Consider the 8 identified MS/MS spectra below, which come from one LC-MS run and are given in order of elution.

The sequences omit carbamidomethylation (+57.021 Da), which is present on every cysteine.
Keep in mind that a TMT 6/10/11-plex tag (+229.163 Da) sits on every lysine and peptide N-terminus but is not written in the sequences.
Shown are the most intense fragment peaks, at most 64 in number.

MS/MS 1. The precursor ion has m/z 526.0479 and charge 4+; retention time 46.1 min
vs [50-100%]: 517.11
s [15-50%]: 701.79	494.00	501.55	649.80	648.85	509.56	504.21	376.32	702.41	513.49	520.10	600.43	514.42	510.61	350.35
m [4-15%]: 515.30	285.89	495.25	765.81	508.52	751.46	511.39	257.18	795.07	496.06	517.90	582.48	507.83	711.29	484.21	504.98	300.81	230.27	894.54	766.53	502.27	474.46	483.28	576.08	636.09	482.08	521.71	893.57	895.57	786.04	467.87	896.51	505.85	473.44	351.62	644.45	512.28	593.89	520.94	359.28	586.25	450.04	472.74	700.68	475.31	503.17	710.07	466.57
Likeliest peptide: DKPVQCTDVSHK
Assignment confidence: 0.99
Matched intensity: 24%
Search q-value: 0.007
Species: Homo sapiens
Fragment ions: y2²⁺ (257.18); y3²⁺ (300.81); y4²⁺ (350.35); y1 (376.32); y2 (513.49); y3-H2O (582.48); y3 (600.43); b7²⁺ (644.45); y10²⁺ (700.68); b8²⁺ (701.79); b2 (702.41); b9²⁺ (751.46); b10²⁺ (795.07)

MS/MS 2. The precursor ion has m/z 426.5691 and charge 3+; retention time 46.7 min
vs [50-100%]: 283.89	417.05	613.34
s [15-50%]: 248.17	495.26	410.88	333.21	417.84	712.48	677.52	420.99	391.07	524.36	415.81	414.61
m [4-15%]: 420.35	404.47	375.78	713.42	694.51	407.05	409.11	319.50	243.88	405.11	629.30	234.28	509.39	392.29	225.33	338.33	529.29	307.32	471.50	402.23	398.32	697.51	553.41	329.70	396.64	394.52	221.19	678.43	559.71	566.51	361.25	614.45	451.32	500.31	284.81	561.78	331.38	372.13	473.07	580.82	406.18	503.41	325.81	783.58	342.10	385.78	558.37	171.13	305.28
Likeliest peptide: QHAVFQYR
Assignment confidence: 0.95
Matched intensity: 39%
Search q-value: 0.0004
Species: Homo sapiens
Fragment ions: b2²⁺ (248.17); b3²⁺ (283.89); y4²⁺ (307.32); b4²⁺ (333.21); y2 (338.33); b5²⁺ (407.05); b2 (495.26); b3 (566.51); y4 (613.34); y4 iso1 (614.45); y5 (712.48); y5 iso1 (713.42); y6 (783.58)

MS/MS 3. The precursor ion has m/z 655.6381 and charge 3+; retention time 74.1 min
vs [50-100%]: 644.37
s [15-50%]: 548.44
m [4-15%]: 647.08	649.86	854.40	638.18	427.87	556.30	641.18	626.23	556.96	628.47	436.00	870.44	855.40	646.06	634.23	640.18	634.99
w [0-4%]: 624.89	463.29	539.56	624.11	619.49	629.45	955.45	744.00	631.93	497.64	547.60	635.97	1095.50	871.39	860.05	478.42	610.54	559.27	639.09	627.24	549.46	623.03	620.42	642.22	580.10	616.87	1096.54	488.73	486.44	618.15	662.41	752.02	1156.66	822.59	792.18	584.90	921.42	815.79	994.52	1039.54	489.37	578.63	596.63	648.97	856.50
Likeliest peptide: TPMYGSQTPM[Oxidation]YGSGSR
Assignment confidence: 0.90
Matched intensity: 18%
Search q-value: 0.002
Species: Homo sapiens
Fragment ions: y5 (463.29); b8²⁺ (548.44); b3 (559.27); y6 (626.23); y6 iso1 (627.24); p-H2O³⁺ (649.86); y8 (870.44); y8 iso1 (871.39); b8 (1095.50); b8 iso1 (1096.54)

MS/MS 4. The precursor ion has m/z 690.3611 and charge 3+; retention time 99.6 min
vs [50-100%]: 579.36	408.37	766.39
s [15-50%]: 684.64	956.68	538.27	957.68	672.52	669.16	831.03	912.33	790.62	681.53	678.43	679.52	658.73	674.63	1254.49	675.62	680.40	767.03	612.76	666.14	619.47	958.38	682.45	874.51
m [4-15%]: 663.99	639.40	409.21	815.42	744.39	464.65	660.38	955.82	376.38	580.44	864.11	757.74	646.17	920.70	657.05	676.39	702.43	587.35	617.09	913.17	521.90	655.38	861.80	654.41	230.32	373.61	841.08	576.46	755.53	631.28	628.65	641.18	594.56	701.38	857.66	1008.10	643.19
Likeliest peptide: IKDINDQMDESFR
Assignment confidence: 0.99
Matched intensity: 41%
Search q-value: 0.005
Species: Homo sapiens
Fragment ions: b3²⁺ (408.37); b5²⁺ (521.90); y4 (538.27); y12³⁺ (576.46); b6²⁺ (579.36); b7²⁺ (643.19); a2 (672.52); p-H2O³⁺ (684.64); b9²⁺ (766.39); b3 (815.42); b10²⁺ (831.03); y12²⁺ (864.11); b11²⁺ (874.51); y7 (912.33); y7 iso1 (913.17); y10 (1254.49)

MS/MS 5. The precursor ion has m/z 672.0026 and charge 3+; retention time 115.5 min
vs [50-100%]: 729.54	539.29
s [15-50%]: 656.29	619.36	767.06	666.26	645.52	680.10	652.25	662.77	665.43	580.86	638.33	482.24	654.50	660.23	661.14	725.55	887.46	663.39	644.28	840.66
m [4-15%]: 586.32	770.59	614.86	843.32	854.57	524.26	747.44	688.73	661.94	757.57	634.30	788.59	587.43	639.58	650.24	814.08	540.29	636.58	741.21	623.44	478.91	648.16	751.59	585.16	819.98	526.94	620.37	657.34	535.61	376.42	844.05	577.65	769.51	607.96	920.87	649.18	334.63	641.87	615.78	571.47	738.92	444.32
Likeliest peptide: SAVVDSVCLESVGFCR
Assignment confidence: 0.99
Matched intensity: 42%
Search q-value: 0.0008
Species: Homo sapiens
Fragment ions: b7²⁺ (444.32); y3 (482.24); b8²⁺ (524.26); y4 (539.29); y4 iso1 (540.29); b9²⁺ (580.86); b4 (586.32); y5 (638.33); b10²⁺ (645.52); p-H2O³⁺ (666.26); b11-H2O²⁺ (680.10); b12-H2O²⁺ (729.54); b13²⁺ (767.06); y14²⁺ (814.08); b14²⁺ or y15-H2O²⁺ (840.66); b7 (887.46)

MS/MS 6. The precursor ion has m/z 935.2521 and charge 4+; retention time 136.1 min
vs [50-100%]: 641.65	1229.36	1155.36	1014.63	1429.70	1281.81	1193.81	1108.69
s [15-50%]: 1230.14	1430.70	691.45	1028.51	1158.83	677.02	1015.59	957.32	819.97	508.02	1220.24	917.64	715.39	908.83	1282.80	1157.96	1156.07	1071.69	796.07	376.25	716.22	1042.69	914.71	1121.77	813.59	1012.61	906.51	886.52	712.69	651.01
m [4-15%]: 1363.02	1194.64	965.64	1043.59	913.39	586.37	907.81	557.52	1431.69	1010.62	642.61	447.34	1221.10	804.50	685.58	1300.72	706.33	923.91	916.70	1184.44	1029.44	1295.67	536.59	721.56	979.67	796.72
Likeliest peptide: TLLQQTQEEEPSTQSSQAVAAPLGPLLDEAK
Assignment confidence: 0.99
Matched intensity: 63%
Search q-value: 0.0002
Species: Homo sapiens
Fragment ions: y1 (376.25); y2 (447.34); y7²⁺ (508.02); y8²⁺ (536.59); b3 (557.52); y10²⁺ (641.65); y11²⁺ (677.02); b4 (685.58); y4 (691.45); y12²⁺ (712.69); y5 (804.50); b5 (813.59); b6 (914.71); y6 (917.64); b15²⁺ (965.64); y18²⁺ (1012.61); y7 (1014.63); y7 iso1 (1015.59); b7 (1042.69); b7 iso1 (1043.59); y8 (1071.69); b18²⁺ (1108.69); y21²⁺ (1155.36); b20²⁺ (1193.81); b21²⁺ (1229.36); y10 (1281.81); y10 iso1 (1282.80); b9 (1300.72); b24²⁺ (1363.02); b10 (1429.70); b10 iso1 (1430.70)

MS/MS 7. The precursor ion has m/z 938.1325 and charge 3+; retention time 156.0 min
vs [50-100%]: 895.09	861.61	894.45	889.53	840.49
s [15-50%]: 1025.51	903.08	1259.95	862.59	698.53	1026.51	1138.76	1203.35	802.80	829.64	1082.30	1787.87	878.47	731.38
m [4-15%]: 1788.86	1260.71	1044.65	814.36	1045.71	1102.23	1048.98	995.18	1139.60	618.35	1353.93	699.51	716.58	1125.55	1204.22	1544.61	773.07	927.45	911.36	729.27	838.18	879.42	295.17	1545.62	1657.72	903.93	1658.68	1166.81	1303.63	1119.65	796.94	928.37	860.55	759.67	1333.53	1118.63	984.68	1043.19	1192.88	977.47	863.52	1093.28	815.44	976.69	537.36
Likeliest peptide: ELLLYPCGQQDQLPDYLELFE
Assignment confidence: 0.90
Matched intensity: 45%
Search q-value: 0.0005
Species: Homo sapiens
Fragment ions: y2 (295.17); y4 (537.36); b4 (698.53); b4 iso1 (699.51); b10²⁺ (716.58); b12²⁺ (838.18); b5 (861.61); b5 iso1 (862.59); b13²⁺ (894.45); y8 (1025.51); y8 iso1 (1026.51); b16²⁺ (1082.30); b7 (1118.63); b17²⁺ or y9 (1138.76); b18²⁺ (1203.35); b19²⁺ (1259.95); b9 (1303.63); b20²⁺ (1333.53); b13 (1787.87); b13 iso1 (1788.86)

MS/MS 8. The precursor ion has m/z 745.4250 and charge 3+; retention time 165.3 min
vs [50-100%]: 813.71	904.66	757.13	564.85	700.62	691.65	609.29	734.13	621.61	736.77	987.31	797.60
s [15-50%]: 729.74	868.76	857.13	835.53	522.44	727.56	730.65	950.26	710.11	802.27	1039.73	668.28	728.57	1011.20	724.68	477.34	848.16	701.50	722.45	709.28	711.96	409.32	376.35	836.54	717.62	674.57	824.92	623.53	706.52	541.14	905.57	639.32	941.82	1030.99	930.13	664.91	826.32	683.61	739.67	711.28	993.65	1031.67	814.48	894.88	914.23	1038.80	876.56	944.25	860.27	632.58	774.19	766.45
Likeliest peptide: LSPSAASDAVLSALLSIFSR
Assignment confidence: 0.90
Matched intensity: 36%
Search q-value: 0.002
Species: Homo sapiens
Fragment ions: y3 (409.32); y4 (522.44); b10²⁺ (564.85); y5 (609.29); b11²⁺ (621.61); y12²⁺ (639.32); b12²⁺ (664.91); b13²⁺ (700.62); y6 (722.45); b14²⁺ (757.13); b15²⁺ (813.71); y7 (835.53); y7 iso1 (836.54); b16-H2O²⁺ (848.16); b16²⁺ (857.13); b18²⁺ (987.31); y9 (993.65); b19²⁺ (1030.99)

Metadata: Biological source: Homo sapiens. Digestion of the proteins employed trypsin. Instrument used: Orbitrap Fusion Lumos. Fragmentation used: CID. The fragment scans are low resolution (about ±0.5 m/z).